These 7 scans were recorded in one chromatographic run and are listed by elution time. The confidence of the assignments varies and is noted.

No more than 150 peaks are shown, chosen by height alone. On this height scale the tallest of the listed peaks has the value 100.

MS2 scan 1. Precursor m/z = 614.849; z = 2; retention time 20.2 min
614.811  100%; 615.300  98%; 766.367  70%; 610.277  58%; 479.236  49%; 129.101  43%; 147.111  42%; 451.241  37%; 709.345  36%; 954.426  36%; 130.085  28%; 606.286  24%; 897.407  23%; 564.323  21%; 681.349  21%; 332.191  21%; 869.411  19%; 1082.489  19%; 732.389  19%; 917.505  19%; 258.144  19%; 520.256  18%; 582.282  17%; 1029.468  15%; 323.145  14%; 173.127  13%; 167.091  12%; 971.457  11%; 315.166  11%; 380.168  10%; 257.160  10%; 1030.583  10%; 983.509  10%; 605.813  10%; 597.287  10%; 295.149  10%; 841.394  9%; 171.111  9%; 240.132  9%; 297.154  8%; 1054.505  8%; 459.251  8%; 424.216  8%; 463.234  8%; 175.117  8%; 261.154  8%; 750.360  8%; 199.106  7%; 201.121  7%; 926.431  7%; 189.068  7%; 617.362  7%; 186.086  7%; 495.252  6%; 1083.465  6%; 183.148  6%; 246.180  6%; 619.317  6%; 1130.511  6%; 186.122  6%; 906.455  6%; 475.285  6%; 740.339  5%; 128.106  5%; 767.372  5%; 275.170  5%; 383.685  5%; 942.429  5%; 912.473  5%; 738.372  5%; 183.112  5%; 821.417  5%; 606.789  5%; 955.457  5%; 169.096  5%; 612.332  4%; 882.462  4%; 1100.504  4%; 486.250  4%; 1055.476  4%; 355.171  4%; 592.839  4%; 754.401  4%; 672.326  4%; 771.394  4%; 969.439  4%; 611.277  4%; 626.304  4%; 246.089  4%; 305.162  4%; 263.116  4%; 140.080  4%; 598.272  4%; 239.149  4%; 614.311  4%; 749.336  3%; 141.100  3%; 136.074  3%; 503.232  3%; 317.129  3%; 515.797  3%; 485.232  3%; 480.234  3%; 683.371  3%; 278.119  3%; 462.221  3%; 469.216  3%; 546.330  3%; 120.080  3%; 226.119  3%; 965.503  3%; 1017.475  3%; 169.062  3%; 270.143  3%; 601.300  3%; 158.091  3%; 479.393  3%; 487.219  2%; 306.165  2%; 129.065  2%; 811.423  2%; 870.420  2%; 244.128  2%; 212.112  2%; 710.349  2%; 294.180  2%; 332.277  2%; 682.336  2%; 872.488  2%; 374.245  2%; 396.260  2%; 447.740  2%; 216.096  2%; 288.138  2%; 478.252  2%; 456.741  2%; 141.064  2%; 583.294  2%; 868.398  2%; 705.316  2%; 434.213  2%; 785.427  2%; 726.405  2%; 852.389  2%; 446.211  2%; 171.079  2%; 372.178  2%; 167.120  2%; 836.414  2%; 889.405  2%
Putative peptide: TPIK[Carbamidomethyl]DAATGAVK
How sure: likely
Alternative assignments: none in contention
Peaks accounted for:
129.101: y1-H2O
130.085: y1-NH3
147.111: y1
171.111: a2
199.106: b2
246.180: y2
294.180: b3-H2O
374.245: y4
447.740: b9-H2O^2
456.741: b9^2
459.251: y9^2
475.285: y5
515.797: y10^2
546.330: y6
564.323: y11^2
612.332: b5
617.362: y7
683.371: b6
732.389: y8
754.401: b7
912.473: b9
917.505: y9
965.503: b10-H2O
983.509: b10
1030.583: y10

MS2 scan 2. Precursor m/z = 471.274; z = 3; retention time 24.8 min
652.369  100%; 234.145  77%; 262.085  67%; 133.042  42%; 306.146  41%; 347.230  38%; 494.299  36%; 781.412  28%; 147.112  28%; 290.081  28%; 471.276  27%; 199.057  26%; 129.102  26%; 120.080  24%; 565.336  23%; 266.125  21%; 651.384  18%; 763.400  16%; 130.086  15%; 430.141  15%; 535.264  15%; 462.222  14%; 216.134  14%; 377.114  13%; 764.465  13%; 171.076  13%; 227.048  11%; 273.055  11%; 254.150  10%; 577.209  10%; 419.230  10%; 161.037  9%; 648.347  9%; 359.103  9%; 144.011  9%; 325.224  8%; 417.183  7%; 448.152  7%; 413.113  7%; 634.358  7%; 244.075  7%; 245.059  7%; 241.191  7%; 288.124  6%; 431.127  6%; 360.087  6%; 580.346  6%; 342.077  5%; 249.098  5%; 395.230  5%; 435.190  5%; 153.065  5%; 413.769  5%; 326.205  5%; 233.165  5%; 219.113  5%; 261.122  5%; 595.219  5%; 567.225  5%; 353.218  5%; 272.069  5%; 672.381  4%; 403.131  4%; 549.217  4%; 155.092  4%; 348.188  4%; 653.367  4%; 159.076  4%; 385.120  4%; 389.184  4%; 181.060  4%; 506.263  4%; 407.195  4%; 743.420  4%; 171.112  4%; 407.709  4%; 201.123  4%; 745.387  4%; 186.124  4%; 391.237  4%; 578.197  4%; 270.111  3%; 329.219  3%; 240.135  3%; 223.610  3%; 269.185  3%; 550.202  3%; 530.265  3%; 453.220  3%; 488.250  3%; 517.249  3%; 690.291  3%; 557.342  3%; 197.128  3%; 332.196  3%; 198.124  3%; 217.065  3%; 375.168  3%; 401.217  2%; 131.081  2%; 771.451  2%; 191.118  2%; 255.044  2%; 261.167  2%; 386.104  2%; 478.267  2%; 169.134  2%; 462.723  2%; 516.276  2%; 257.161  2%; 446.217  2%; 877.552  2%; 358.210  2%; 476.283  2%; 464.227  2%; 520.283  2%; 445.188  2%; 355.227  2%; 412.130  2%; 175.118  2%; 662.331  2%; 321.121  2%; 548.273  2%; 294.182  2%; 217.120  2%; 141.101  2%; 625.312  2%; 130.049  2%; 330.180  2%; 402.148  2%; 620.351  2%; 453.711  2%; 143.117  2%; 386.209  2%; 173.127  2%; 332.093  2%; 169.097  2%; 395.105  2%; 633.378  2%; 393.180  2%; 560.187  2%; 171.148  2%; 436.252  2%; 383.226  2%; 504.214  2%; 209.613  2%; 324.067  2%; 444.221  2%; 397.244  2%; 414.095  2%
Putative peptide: HQPTAIIAK[Carbamidomethyl]TFK
How sure: very likely
Alternative assignments: none in contention
Order not fixed by the main ion series: H1-Q2, P3-T4
Peaks accounted for:
120.080: F immonium
129.102: y1-H2O
130.086: y1-NH3
147.112: y1
223.610: b4-H2O^2
249.098: b2-NH3
266.125: b2
294.182: y2
395.230: y3
446.217: b4-H2O
464.227: b4
471.276: precursor^3
517.249: b5-H2O
535.264: b5
565.336: y10-NH3^2
580.346: y4
620.351: a6
633.378: y5-H2O
634.358: y5-NH3
648.347: b6
651.384: y5
743.420: b7-H2O
764.465: y6
877.552: y7

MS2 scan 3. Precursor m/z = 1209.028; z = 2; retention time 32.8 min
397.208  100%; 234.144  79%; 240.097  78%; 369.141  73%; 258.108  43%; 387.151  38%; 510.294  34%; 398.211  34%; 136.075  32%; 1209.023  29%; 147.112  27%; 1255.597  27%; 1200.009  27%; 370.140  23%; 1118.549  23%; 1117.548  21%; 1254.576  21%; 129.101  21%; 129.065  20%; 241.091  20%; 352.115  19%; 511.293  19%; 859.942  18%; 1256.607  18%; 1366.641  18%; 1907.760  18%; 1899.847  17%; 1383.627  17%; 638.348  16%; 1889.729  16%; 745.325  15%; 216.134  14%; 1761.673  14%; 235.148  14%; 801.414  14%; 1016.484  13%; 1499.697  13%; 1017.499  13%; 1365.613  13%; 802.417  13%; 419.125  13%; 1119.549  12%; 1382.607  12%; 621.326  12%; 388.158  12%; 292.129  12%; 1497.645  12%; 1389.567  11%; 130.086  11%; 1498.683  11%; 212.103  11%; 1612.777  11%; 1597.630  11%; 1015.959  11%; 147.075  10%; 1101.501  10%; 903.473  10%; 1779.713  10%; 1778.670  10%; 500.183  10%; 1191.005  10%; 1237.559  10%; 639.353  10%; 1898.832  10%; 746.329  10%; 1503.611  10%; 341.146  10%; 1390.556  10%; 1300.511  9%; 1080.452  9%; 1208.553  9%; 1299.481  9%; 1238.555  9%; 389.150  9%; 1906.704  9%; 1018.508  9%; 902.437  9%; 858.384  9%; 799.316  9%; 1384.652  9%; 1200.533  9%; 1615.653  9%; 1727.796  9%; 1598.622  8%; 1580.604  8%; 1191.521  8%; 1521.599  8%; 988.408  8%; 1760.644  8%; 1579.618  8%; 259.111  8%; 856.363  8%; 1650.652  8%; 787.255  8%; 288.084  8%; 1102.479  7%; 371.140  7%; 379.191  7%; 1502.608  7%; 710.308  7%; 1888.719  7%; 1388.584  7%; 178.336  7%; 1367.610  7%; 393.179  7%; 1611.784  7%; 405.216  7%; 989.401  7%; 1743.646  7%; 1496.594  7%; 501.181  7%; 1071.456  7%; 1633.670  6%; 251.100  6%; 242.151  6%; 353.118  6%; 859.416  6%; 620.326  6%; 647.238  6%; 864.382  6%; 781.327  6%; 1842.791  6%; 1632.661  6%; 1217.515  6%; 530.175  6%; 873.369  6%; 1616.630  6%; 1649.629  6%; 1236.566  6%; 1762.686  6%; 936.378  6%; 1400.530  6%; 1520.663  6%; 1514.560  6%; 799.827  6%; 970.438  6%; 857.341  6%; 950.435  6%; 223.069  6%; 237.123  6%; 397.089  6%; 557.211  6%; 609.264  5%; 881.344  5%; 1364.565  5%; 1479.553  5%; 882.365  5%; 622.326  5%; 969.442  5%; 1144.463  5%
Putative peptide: EQEMGDDLDQHTN[Deamidated]TYQIYSK with an M+1 precursor
How sure: very likely
Alternative assignments: none in contention
Order not fixed by the main ion series: E1-Q2, G5-D7, T12-N13
Peaks accounted for:
129.101: y1-H2O
130.086: y1-NH3
136.075: Y immonium
147.112: y1
216.134: y2-H2O
234.144: y2
235.148: y2 isotope
240.097: b2-H2O
242.151: int QI
251.100: int YS
258.108: b2
259.111: b2 isotope
288.084: int GDD
292.129: int YQ
369.141: b3-H2O
370.140: b3-H2O isotope
371.140: int QEM-H2O
379.191: y3-H2O
387.151: b3
388.158: b3 isotope
389.150: int QEM
393.179: int TYQ
397.208: y3
398.211: y3 isotope
405.216: int YQI
419.125: int MGDD
500.183: b4-H2O
501.181: b4-H2O isotope
510.294: y4
511.293: y4 isotope
557.211: b5-H2O
621.326: y5-NH3
622.326: y5-NH3 isotope
638.348: y5
639.353: y5 isotope
787.255: b7-H2O
799.316: b14-H2O^2
801.414: y6
802.417: y6 isotope
881.344: b15-NH3^2
1071.456: y18-NH3^2
1101.501: y9-NH3
1118.549: y9
1119.549: y9 isotope
1200.009: precursor-NH3^2
1255.597: y10
1256.607: y10 isotope
1366.641: y11-NH3
1383.627: y11
1498.683: y12
1499.697: y12 isotope
1514.560: b13
1597.630: b14-H2O
1598.622: b14-H2O isotope
1611.784: y13
1612.777: y13 isotope
1760.644: b15-H2O
1761.673: b15-NH3
1762.686: b15-NH3 isotope
1778.670: b15
1888.719: b16-H2O
1889.729: b16-NH3
1898.832: y16
1899.847: y16 isotope
1906.704: b16

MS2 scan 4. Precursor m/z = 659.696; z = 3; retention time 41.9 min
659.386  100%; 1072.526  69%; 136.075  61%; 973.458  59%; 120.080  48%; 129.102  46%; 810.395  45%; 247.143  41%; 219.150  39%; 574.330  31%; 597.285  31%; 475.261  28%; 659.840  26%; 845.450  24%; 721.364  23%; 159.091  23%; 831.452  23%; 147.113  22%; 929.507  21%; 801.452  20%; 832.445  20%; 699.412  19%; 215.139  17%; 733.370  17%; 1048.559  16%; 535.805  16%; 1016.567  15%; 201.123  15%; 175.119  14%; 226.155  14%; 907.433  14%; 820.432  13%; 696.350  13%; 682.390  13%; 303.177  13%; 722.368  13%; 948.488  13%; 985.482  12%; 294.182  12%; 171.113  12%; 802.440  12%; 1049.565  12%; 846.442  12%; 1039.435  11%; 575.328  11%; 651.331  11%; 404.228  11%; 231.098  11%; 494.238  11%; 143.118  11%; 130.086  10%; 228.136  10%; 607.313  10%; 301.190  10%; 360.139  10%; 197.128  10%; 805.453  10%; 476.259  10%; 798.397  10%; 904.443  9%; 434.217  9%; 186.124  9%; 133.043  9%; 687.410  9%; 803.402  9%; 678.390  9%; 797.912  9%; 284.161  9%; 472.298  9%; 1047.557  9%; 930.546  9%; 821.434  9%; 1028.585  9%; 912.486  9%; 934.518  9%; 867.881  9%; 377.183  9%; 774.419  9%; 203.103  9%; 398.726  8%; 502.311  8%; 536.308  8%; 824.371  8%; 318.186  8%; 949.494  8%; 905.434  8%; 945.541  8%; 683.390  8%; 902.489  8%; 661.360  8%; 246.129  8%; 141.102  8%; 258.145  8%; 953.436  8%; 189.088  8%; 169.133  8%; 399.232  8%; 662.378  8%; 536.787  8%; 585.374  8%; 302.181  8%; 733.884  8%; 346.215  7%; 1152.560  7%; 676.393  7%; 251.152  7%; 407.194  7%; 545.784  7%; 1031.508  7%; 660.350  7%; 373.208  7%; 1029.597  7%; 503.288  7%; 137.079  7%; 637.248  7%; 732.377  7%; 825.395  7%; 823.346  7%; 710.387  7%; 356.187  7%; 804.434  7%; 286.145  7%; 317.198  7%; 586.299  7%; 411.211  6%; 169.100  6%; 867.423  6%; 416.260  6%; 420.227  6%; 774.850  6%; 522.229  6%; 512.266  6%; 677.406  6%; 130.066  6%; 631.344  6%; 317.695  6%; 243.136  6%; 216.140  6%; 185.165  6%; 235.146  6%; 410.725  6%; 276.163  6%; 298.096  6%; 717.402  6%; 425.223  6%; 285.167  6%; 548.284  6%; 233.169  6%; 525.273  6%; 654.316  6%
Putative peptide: LHDQLNVQVQNLVAGATR with an M+1 precursor
How sure: near certain
Alternative assignments: none in contention
Order not fixed by the main ion series: L1-H2, D3-Q4, G15-A16
Peaks accounted for:
175.119: y1
251.152: b2
276.163: y2
404.228: y4
410.725: b7^2
475.261: y5
494.238: b4
574.330: y6
607.313: b5
687.410: y7
721.364: b6
722.368: b6 isotope
801.452: y8
803.402: b7-NH3
820.432: b7
821.434: b7 isotope
912.486: y9-NH3
929.507: y9
948.488: b8
949.494: b8 isotope
1028.585: y10
1029.597: y10 isotope
1047.557: b9
1048.559: b9 isotope
1049.565: b9 2nd isotope

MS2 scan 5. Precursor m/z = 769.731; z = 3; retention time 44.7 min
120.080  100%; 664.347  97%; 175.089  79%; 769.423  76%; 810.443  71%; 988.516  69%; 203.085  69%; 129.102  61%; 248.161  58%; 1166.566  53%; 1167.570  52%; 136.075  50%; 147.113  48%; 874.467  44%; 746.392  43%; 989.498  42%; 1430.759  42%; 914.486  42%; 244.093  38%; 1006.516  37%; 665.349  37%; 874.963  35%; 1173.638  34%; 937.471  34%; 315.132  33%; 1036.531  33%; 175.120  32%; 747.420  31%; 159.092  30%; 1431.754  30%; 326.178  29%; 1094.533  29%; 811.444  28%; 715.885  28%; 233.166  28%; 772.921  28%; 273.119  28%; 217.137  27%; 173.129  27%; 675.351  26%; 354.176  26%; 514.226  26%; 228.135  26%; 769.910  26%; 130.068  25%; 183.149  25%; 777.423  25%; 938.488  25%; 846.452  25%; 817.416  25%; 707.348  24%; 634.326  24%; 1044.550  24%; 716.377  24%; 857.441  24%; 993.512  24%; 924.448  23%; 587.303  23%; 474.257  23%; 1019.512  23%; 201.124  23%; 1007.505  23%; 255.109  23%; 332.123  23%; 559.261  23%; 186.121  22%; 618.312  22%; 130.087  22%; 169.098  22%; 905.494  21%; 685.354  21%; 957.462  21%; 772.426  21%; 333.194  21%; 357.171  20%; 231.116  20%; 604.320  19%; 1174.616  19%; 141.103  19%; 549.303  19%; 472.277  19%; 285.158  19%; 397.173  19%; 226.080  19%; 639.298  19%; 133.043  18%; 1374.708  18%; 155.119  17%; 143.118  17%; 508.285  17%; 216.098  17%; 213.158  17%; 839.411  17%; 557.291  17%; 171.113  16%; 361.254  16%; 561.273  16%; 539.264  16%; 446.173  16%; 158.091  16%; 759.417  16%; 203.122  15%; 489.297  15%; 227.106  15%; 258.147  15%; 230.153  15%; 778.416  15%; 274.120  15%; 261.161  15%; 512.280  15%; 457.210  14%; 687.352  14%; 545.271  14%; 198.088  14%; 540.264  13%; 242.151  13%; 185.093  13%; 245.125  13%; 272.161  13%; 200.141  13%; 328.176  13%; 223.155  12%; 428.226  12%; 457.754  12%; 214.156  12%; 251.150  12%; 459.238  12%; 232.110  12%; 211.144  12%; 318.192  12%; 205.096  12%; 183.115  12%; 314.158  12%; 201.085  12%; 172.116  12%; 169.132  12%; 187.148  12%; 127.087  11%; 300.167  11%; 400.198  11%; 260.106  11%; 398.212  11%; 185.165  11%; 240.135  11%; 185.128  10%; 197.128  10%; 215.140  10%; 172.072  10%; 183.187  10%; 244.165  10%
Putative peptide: MAENLGFLGSLK[Carboxymethyl]NQAADQITK
How sure: toss-up
Alternative assignments: none in contention
Peaks accounted for:
120.080: F immonium
129.102: y1-H2O
130.087: y1-NH3
147.113: y1
175.089: a2
203.085: b2
230.153: y2-H2O
240.135: int LGS-H2O
248.161: y2
258.147: int LGS
285.158: int NLG
315.132: int AEN
332.123: b3
446.173: b4
472.277: y4-NH3
489.297: y4
559.261: b5
587.303: y5-NH3
604.320: y5
716.377: y13^2
746.392: y7
772.921: y14^2
846.452: y15^2
857.441: y8-NH3
874.467: y8
988.516: y9
1044.550: y19-NH3^2
1174.616: y10
1374.708: y12

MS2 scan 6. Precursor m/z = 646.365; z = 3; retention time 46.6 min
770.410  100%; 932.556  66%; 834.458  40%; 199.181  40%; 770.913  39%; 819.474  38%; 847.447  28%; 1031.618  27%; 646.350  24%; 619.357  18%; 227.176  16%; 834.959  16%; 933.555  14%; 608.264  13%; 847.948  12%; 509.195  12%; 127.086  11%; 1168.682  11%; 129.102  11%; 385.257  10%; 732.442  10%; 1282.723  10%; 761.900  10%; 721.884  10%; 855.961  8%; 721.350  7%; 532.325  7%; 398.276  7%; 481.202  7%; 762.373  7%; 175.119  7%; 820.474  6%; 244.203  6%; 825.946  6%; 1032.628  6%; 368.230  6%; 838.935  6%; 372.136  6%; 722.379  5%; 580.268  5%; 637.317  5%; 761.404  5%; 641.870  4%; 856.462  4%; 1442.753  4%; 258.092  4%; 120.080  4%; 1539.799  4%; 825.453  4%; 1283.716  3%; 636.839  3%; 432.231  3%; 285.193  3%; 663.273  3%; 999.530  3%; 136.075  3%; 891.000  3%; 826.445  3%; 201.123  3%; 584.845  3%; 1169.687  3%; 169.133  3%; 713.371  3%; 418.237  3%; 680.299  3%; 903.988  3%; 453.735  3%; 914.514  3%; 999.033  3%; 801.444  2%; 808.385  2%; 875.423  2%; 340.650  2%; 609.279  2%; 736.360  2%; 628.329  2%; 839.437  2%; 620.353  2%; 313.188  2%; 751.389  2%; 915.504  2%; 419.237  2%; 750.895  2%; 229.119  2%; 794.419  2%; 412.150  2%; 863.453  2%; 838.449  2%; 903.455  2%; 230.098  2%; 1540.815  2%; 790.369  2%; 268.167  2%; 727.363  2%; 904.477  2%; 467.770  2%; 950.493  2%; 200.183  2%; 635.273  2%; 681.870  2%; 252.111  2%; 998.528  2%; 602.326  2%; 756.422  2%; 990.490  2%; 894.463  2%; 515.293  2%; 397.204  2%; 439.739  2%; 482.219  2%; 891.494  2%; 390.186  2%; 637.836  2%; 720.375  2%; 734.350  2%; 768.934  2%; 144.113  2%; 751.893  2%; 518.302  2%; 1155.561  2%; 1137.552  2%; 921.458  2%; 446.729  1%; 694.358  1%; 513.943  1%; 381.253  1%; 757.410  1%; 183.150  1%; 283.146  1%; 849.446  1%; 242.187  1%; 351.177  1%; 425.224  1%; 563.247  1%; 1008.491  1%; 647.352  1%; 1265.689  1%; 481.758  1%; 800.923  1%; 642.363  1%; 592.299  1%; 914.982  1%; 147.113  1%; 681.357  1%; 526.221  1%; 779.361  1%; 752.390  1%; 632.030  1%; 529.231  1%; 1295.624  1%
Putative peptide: IIK[Carbamyl]PC[Carbamidomethyl]NHVLSLSFPIR
How sure: very likely
Alternative assignments: none in contention
Order not fixed by the main ion series: none
Peaks accounted for:
120.080: F immonium
175.119: y1
199.181: a2
200.183: a2 isotope
201.123: int LS
227.176: b2
230.098: int PC[Carbamidomethyl]-CO
252.111: int NH
258.092: int PC[Carbamidomethyl]
285.193: int IK[Carbamyl]
351.177: int NHV
368.230: y3-NH3
372.136: int PC[Carbamidomethyl]N
381.253: b3-NH3
385.257: y3
398.276: b3
453.735: b7^2
509.195: int PC[Carbamidomethyl]NH
513.943: y13^3
515.293: y4-NH3
532.325: y4
584.845: y10^2
602.326: y5-NH3
608.264: int PC[Carbamidomethyl]NHV
619.357: y5
641.870: y11^2
713.371: y12-NH3^2
721.350: int PC[Carbamidomethyl]NHVL
721.884: y12^2
722.379: y12^2 isotope
732.442: y6
751.389: b6-H2O
752.390: b6-H2O isotope
761.404: y13-H2O^2
761.900: y13-NH3^2
770.410: y13^2
770.913: y13^2 isotope
819.474: y7
820.474: y7 isotope
825.453: b14^2
847.447: y14-NH3^2
847.948: y14-NH3^2 isotope
855.961: y14^2
856.462: y14^2 isotope
903.988: y15-NH3^2
932.556: y8
933.555: y8 isotope
1031.618: y9
1032.628: y9 isotope
1168.682: y10
1169.687: y10 isotope
1265.689: y11-NH3
1282.723: y11
1283.716: y11 isotope
1442.753: y12
1539.799: y13
1540.815: y13 isotope

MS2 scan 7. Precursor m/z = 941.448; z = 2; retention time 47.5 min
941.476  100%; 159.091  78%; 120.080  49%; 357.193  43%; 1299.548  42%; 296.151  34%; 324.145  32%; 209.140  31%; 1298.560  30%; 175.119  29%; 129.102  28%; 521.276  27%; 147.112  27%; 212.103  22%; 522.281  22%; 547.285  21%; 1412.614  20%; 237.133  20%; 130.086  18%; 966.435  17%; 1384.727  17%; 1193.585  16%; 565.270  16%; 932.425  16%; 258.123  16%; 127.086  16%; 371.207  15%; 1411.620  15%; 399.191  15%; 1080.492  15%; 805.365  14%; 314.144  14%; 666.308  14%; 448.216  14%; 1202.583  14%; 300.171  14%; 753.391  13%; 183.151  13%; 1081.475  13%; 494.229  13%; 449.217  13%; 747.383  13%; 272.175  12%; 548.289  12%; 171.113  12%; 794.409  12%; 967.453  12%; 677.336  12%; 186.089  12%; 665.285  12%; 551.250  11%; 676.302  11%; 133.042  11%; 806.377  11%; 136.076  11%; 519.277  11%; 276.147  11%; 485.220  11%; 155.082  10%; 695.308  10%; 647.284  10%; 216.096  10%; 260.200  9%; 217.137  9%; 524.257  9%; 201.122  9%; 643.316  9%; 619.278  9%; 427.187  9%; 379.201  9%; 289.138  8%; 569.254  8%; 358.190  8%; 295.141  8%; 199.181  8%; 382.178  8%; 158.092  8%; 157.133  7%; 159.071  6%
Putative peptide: VAWLLSMNGSQEADTMK with an M+1 precursor
How sure: near certain
Alternative assignments: none in contention
Order not fixed by the main ion series: V1-A2, S6-N8, G9-E12, T15-M16
Peaks accounted for:
129.102: y1-H2O
130.086: y1-NH3
147.112: y1
159.091: W immonium
171.113: b2
357.193: b3
371.207: int AWL
379.201: y3
494.229: y4
565.270: y5
676.302: y6-H2O
932.425: precursor-NH3^2
966.435: y9
1298.560: y12
1411.620: y13
1412.614: y13 isotope

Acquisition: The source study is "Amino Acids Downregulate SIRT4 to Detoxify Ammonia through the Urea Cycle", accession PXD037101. The analysed material came from Mus musculus. The proteins were cleaved with trypsin. MS2 spectra: HCD, acquired on Orbitrap Fusion Lumos.